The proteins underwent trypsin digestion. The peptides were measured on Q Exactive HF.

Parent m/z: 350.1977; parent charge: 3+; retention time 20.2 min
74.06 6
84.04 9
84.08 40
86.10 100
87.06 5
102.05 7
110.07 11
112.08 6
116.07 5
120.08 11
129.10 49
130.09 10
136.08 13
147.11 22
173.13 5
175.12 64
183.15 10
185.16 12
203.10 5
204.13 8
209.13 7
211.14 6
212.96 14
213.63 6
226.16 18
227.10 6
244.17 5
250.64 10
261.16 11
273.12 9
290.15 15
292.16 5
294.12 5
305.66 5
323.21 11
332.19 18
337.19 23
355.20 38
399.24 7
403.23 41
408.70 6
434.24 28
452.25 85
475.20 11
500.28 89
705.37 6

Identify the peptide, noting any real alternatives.
KPEPPPLDR (firm, 99%)

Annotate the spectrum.
immonium E-H2O 84.04; immonium K-NH3 84.08; immonium L/I 86.10; immonium E 102.05; y1 175.12; internal PL-CO 183.15; b2-NH3 209.13; internal PL 211.14; b2 226.16; internal PE 227.10; y4 2+ 250.64; y2-NH3 273.12; y2 290.15; b3-H2O 337.19; b3 355.20; y3 403.23; b4-H2O 434.24; b4 452.25; y4 500.28

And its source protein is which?
Large ribosomal subunit protein mL37 (MRPL37, A4FUC0), residues 40 to 48.